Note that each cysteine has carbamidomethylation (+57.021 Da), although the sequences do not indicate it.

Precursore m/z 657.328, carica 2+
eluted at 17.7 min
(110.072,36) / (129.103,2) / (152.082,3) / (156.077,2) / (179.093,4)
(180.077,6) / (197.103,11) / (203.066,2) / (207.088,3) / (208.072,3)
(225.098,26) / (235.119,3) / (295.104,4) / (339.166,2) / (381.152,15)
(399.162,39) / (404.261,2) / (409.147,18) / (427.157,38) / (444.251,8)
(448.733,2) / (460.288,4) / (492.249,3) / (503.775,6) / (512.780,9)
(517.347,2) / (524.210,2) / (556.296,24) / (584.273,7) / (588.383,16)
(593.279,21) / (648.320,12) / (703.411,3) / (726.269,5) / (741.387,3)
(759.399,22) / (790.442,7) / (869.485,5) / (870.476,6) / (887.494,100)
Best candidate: SDSHPSDALTRK
How sure: confident
Monoisotopic mass: 1312.6371 Da
Explained intensity: 81%
Organism: Homo sapiens
Neutral mass: 1312.641 Da
Order not fixed by the main ion series: S1-D2, T10-R11
Assigned peaks: 404.261 = y3+ +TRK; 517.347 = y4+ +L; 588.383 = y5+ +A; 703.411 = y6+ +D; 790.442 = y7+ +S; 887.494 = y8+ +P; 444.251 = y8++; 512.780 = y9++ +H; 556.296 = y10++ +S; 203.066 = b2+ +SD; 427.157 = b4+ +SH; 524.210 = b5+ +P; 726.269 = b7+ +SD; 584.273 = b11++; 129.103 = y1-H2O+; 869.485 = y8-H2O+; 870.476 = y8-NH3+; 503.775 = y9-H2O++; 409.147 = b4-H2O+; 399.162 = a4+; 648.320 = parent-H2O++; 197.103 = SH-CO internal; 207.088 = SH-H2O internal; 225.098 = SH internal; 235.119 = HP internal; 110.072 = H immonium

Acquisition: organism=Homo sapiens. Sample conditions: method: Q Exactive, LC-MS/MS. The protein sample was treated with trypsin for digestion. The fragmentation method was HCD.